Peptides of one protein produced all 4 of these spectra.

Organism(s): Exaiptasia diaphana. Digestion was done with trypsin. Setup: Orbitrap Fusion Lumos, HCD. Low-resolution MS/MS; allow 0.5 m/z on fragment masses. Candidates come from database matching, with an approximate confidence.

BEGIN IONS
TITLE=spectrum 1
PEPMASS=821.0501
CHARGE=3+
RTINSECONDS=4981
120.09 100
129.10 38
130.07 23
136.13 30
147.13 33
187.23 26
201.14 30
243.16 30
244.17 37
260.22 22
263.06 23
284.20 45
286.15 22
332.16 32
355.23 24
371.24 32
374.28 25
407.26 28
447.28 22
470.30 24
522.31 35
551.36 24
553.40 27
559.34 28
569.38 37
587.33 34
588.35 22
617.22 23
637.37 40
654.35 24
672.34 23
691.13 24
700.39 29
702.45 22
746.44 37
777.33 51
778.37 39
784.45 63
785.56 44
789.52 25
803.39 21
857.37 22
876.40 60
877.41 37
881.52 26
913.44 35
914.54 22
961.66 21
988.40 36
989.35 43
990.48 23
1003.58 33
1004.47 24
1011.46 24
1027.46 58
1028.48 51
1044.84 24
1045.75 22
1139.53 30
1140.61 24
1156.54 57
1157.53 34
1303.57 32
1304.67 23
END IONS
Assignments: 147.13: y1 +K; 260.22: y2 +L; 407.26: y3 +F; 522.31: y4 +D; 637.37: y5 +D; 784.45: y6 +F; 913.44: y7 +E; 1027.46: y8 +N; 1156.54: y9 +E; 1303.57: y10 +F; 881.52: y15 2+; 587.33: b6; 700.39: b7 +I; 129.10: y1-H2O; 1139.53: y9-NH3; 284.20: b3-H2O; 470.30: b5-H2O; 961.66: b18-H2O 2+; 559.34: a6; 120.09: immonium F; 914.54: y7 isotope; 1157.53: y9 isotope; 1304.67: y10 isotope
ID: STLEGVISQGDAFENEFDDFLK (99%)

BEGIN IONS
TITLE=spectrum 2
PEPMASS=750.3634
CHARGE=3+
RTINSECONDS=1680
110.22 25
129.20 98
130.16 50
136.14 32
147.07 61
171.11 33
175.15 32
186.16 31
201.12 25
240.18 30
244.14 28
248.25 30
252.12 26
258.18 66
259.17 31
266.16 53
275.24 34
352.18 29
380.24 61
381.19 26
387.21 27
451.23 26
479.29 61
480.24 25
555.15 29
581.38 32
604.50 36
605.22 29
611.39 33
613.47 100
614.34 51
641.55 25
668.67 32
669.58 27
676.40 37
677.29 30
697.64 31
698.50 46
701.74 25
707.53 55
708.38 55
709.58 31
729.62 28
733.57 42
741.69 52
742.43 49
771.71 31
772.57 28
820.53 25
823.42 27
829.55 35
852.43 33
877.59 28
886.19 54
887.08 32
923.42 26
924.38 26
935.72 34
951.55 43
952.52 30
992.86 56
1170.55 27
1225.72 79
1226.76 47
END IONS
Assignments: 147.07: y1 +K; 275.24: y2 +Q; 1225.72: y11; 613.47: y11 2+; 829.55: y15 2+; 886.19: y16 2+ +L; 935.72: y17 2+ +V; 992.86: y18 2+ +N; 266.16: b3 +AGH; 380.24: b4 +N; 479.29: b5 +V; 240.18: b5 2+; 707.53: b7 +LD; 923.42: b18 2+; 387.21: y3-NH3; 820.53: y15-H2O 2+; 248.25: b3-H2O; 451.23: a5; 129.20: b2 or y1-H2O; 352.18: y6 2+ or a4; 701.74: b20 3+ or y19-H2O 3+; 110.22: immonium H; 480.24: b5 isotope; 1226.76: y11 isotope
ID: AGHNVLDTSEPGPDRDALEQK (99%)

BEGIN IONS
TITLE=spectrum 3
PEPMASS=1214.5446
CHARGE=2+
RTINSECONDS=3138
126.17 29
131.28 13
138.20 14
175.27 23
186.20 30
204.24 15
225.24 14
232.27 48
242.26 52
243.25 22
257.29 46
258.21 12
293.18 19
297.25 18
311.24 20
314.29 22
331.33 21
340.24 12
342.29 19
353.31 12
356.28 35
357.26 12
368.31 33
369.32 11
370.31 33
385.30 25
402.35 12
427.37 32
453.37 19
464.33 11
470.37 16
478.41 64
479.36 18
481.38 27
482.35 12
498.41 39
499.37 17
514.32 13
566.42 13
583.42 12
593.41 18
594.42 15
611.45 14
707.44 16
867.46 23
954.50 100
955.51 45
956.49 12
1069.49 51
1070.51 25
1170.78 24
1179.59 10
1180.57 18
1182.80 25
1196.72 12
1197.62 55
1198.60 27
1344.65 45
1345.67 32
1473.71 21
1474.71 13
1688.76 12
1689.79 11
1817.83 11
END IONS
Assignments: 175.27: y1 +R; 232.27: y2 +G; 331.33: y3 +V; 478.41: y4 +F; 707.44: y6 +ND; 867.46: y7 +C[+57.0215]; 954.50: y8 +S; 1069.49: y9 +D; 1197.62: y10 +Q; 1344.65: y11 +F; 1473.71: y12 +E; 1688.76: y14 +SQ; 1817.83: y15 +E; 242.26: b2 +LQ; 356.28: b3 +N; 427.37: b4 +A; 498.41: b5 +A; 611.45: b6 +I; 314.29: y3-NH3; 1179.59: y10-H2O; 1180.57: y10-NH3; 225.24: b2-NH3; 481.38: b5-NH3; 470.37: a5; 583.42: a6; 593.41: y5 or b6-H2O; 479.36: y4 isotope; 482.35: b5-NH3 isotope; 499.37: b5 isotope; 1070.51: y9 isotope; 1198.60: y10 isotope; 1345.67: y11 isotope; 1689.79: y14 isotope
ID: LQNAAIESQEFQDSC[+57.0215]NDFVGR (99%)

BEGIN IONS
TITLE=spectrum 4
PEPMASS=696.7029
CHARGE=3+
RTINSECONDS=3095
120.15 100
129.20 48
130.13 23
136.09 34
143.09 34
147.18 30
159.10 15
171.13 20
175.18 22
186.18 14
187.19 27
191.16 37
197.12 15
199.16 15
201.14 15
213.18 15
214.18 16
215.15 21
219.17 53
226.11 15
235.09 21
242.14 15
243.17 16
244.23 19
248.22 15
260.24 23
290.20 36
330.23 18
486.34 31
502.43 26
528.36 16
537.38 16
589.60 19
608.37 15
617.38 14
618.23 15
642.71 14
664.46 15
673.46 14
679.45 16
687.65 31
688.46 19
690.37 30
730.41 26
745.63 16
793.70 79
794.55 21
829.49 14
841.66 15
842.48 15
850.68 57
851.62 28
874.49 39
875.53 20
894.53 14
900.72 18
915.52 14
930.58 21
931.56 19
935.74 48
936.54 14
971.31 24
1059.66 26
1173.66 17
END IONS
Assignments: 147.18: y1 +K; 260.24: y2 +L; 502.43: y4 +NQ; 617.38: y5 +D; 730.41: y6 +L; 829.49: y7 +V; 930.58: y8 +T; 1173.66: y10 +DK; 687.65: y12 2+ +TV; 793.70: y14 2+ +PD; 850.68: y15 2+ +N; 935.74: y17 2+ +AV; 971.31: y18 2+ +A; 219.17: b2 +FA; 290.20: b3 +A; 915.52: b9; 129.20: y1-H2O; 243.17: y2-NH3; 201.14: b2-H2O; 191.16: a2; 120.15: immonium F
ID: FAAVNPDTVDKTVLDNQLK (99%)

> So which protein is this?
Dystonin-like (A0A913WYD5).